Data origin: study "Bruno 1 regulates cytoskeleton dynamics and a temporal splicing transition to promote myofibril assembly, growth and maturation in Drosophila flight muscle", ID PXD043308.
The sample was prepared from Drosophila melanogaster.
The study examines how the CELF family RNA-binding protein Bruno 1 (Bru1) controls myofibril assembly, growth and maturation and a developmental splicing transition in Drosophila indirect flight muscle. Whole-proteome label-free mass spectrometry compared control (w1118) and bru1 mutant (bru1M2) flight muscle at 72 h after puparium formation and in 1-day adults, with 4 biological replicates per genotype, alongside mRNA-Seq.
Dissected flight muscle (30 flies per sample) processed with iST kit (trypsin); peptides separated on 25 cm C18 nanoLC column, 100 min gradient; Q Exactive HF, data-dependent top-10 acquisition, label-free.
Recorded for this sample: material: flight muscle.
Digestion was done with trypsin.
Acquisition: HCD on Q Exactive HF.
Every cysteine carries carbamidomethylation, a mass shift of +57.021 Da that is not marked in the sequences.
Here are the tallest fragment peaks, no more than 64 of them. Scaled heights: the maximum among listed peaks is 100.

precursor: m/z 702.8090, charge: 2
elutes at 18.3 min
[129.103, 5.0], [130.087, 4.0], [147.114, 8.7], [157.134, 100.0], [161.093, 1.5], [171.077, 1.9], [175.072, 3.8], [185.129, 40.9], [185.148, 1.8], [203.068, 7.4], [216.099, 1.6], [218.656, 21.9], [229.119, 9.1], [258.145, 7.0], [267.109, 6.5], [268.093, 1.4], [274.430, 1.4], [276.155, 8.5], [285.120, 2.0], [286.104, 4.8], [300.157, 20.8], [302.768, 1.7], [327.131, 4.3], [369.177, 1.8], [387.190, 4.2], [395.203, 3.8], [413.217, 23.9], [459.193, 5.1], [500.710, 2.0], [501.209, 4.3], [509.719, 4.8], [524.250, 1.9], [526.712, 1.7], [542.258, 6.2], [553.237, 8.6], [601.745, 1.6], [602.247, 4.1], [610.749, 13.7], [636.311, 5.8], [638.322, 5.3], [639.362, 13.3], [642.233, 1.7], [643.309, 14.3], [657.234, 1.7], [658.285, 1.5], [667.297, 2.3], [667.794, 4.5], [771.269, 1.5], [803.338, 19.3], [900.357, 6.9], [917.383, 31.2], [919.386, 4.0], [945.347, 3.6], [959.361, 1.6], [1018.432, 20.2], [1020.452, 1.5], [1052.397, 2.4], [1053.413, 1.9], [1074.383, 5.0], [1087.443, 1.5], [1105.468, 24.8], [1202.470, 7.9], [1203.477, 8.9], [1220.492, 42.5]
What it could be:
#1 ALDSTNCTEHEK - high
Formula: C55H89N17O24S
Theoretical neutral mass: 1403.5987 Da
Share of listed intensity explained: 83%
Cleavages seen: 11 of 11
From protein: Muscle LIM protein 1 (Mlp60A, P53777)
Residues: 44-55
Stretches of unproven order: none
Interpreted peaks: a2 at 157.134 | y10 at 1220.492 | b2 at 185.129 | y7 at 917.383 | y9 at 1105.468 | y3 at 413.217 | b3 at 300.157 | y8 at 1018.432 | y6 at 803.338 | y5 at 643.309 | y10(2+) at 610.749 | int(LD) at 229.119 | y10-NH3 at 1203.477 | y1 at 147.114 | y9(2+) at 553.237 | y2 at 276.155 | y10-H2O at 1202.470 | int(DS) at 203.068 | y2-H2O at 258.145 | y7-NH3 at 900.357 | int(EH) at 267.109 | y4 at 542.258 | y7(2+) at 459.193 | y1-H2O at 129.103 | y8(2+) at 509.719 | y8-NH3(2+) at 501.209 | b4 at 387.190 | y1-NH3 at 130.087 | int(DS-CO) at 175.072 | y3-H2O at 395.203 | y11(2+) at 667.297 | y8-H2O(2+) at 500.710 | y4-H2O at 524.250 | b4-H2O at 369.177 | y10-H2O(2+) at 601.745 | int(TN) at 216.099 | y11-H2O(2+) at 658.285 | y9-H2O at 1087.443